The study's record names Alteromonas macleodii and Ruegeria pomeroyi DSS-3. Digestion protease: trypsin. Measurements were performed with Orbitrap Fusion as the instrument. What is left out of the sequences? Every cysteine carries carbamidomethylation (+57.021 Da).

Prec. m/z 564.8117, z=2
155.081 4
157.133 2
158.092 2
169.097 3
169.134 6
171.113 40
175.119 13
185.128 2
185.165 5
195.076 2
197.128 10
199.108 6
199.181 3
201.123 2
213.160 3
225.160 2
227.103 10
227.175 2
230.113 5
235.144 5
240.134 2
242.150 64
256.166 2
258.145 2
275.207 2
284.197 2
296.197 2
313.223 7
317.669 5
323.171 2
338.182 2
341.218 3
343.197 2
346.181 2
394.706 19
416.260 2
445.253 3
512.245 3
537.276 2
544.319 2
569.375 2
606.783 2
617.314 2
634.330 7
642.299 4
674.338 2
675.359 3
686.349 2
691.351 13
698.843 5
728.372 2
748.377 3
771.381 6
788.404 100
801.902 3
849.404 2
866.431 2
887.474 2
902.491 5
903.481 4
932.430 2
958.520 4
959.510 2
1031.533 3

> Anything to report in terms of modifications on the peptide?
The answer is no.

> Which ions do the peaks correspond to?
y_1 at 175.119; y_2 at 338.182; y_4 at 537.276; y_5 at 634.330; y_5^2 at 317.669; y_6 at 691.351; y_6^2 at 346.181; y_7 at 788.404; y_7^2 at 394.706; y_8 at 887.474; b_2 at 171.113; b_3 at 242.150; b_4 at 341.218; y_1-NH3 at 158.092; y_7-NH3 at 771.381; a_4 at 313.223; int. PG at 155.081; int. IA-CO at 157.133; int. PA at 169.097; int. VP-CO at 169.134; int. IA at 185.128; int. VP at 197.128; int. IAV at 284.197; int. PGPA at 323.171

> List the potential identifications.
GIAVPGPAQYR (99%)

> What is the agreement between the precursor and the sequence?
A theoretical m/z of 564.8116 puts the error at +0.1 ppm.